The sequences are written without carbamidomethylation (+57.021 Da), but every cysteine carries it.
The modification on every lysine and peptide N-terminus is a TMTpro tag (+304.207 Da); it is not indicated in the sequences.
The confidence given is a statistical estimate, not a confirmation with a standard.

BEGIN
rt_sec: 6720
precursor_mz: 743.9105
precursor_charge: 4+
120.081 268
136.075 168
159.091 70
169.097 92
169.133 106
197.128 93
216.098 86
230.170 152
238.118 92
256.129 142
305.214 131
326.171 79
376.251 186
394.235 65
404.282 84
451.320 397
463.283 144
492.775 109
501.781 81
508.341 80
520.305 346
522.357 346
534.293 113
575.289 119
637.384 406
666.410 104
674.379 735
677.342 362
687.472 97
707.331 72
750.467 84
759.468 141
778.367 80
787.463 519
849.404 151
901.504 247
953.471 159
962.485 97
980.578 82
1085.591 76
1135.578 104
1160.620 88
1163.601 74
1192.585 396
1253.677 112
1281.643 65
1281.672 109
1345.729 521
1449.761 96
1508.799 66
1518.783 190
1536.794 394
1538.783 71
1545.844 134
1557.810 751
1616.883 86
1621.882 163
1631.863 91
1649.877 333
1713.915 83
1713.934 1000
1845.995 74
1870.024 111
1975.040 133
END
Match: no confident match
Observed mass: 2971.613 Da

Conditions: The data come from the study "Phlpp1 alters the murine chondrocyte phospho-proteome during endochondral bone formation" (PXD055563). Origin (species): Mus musculus. Sample details: material: chondrocytes; extract: total protein (unenriched); fraction: 07. The proteins were cleaved with trypsin. These spectra were measured on Orbitrap Fusion Lumos.